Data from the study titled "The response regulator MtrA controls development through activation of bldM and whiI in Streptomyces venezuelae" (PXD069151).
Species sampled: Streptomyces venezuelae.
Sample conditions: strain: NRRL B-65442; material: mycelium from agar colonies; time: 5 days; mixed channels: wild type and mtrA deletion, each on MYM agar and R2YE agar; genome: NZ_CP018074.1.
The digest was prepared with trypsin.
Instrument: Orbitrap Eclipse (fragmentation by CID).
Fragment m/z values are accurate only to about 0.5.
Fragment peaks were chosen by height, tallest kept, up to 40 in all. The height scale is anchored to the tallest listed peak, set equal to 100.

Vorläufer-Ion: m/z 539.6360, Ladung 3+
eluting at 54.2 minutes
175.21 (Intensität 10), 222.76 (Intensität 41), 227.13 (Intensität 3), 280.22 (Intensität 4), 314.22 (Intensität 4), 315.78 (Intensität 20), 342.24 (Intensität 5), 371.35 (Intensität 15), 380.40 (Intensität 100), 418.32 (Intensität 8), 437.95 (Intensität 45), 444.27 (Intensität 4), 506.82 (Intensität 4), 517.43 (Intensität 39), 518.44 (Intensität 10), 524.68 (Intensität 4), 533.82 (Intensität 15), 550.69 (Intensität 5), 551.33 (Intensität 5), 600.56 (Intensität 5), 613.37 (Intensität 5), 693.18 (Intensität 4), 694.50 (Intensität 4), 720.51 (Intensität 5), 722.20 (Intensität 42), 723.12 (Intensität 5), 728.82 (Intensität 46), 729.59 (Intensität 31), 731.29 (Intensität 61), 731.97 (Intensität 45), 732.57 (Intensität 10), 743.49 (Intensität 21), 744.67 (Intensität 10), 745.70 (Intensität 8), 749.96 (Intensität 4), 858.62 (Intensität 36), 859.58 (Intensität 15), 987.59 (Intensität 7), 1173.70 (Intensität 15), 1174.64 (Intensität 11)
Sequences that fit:
1. [TMTpro]-LVPEDEADLRR, probability 99%
Calculated monoisotopic mass: 1615.8854 Da; Precursor mass error: +0.5 ppm; Explained intensity: 66%; Bonds covered: 8 of 10; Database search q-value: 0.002; Protein match: Bifunctional glutamine synthetase adenylyltransferase/adenylyl-removing enzyme (glnE, A0A5P2AXT5); Position in protein: 432-442; Observed mass: 1615.886 Da; Termini: one end was not made by the enzyme; Order not shown by the fragments: P3-E4, L9-R10
Peak identities: 175.21 = y1+; 222.76 = y3++; 280.22 = y4++; 314.22 = y2-NH3+; 315.78 = y5++; 371.35 = y6-H2O++; 380.40 = y6++; 418.32 = b1+; 437.95 = y7++; 444.27 = y3+; 517.43 = b2+; 518.44 = b2+ M+1; 533.82 = parent-H2O+++; 550.69 = y9++; 600.56 = y10++; 613.37 = y5-NH3+; 722.20 = b10++; 743.49 = b4+; 744.67 = b4+ M+1; 858.62 = b5+; 859.58 = b5+ M+1; 987.59 = b6+; 1173.70 = b8+; 1174.64 = b8+ M+1